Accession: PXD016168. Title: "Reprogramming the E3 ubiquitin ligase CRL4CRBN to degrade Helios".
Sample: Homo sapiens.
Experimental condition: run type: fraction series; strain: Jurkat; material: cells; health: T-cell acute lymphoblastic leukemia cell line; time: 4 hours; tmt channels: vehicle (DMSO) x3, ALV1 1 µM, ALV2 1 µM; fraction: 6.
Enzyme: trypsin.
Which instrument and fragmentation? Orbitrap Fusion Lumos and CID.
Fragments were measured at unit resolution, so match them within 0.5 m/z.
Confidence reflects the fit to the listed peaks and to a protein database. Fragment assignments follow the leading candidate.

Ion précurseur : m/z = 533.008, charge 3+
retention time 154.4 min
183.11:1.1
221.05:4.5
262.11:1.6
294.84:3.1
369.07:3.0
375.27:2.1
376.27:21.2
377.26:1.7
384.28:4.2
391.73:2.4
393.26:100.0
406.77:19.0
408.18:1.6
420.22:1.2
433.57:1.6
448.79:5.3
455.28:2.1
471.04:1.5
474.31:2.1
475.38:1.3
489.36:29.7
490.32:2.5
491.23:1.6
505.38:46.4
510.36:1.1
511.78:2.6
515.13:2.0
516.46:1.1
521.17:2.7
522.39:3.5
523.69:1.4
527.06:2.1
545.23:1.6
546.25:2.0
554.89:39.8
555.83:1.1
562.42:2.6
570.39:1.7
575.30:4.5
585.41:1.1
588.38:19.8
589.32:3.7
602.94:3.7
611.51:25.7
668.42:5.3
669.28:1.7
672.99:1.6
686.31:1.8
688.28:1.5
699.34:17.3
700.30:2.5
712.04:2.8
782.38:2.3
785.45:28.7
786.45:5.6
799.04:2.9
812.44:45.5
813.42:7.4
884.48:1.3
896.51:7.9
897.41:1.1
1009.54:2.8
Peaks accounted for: 294.84 -> y3++, 376.27 -> y1, 377.26 -> y1 M+1, 391.73 -> b5++, 448.79 -> b6++, 489.36 -> y2, 490.32 -> y2 M+1, 505.38 -> b7++, 522.39 -> y7++, 554.89 -> b8++, 588.38 -> y3, 589.32 -> y3 M+1, 611.51 -> b9++, 782.38 -> b5, 896.51 -> b6, 897.41 -> b6 M+1, 1009.54 -> b7
Possible peptides:
* [TMT6plex]-PVQDLNIVLK[TMT6plex] (strong)
Mods: a TMT 6/10/11-plex tag on the N-terminus and a TMT 6/10/11-plex tag on K10 | Share of listed intensity explained: 42% | Source protein: Pseudouridylate synthase RPUSD2 (RPUSD2, Q8IZ73) | Position in protein: 193-202 | Organism: Homo sapiens | Order not fixed by the main ion series: P1-Q3, D4-L5